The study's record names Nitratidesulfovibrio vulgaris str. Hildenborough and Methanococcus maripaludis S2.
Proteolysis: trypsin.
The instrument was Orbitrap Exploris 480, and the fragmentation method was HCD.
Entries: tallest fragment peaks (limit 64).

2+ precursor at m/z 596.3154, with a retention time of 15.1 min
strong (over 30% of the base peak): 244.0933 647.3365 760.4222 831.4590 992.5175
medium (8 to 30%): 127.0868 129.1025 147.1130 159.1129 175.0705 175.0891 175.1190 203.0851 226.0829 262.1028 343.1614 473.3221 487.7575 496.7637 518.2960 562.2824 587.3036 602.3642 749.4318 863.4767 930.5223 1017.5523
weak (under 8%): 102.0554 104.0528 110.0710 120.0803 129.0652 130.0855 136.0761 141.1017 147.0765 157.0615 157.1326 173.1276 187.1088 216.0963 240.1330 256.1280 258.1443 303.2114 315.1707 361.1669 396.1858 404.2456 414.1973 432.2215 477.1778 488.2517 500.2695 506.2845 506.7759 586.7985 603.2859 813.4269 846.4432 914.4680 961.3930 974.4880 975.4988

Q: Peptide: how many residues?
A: Its length is 12 residues.

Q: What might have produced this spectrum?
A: SSSVAIENSGIK (high)

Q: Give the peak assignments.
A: 102.0554 = Imm-E; 129.1025 = y1-H2O; 130.0855 = y1-NH3; 147.0765 = a2; 147.1130 = y1; 157.0615 = b2-H2O; 159.1129 = internal SV-CO; 175.0705 = b2; 187.1088 = internal SV; 240.1330 = internal SVA-H2O; 244.0933 = b3-H2O; 258.1443 = internal SVA; 262.1028 = b3; 315.1707 = y6-H2O(2+); 343.1614 = b4-H2O; 361.1669 = b4; 404.2456 = y4; 414.1973 = b5-H2O; 500.2695 = y10-H2O(2+); 518.2960 = y5; 587.3036 = precursor-H2O(2+); 647.3365 = y6; 760.4222 = y7; 831.4590 = y8; 930.5223 = y9; 1017.5523 = y10

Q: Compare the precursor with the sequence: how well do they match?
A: The m/z calculates to 596.3144, so the error is +1.6 ppm.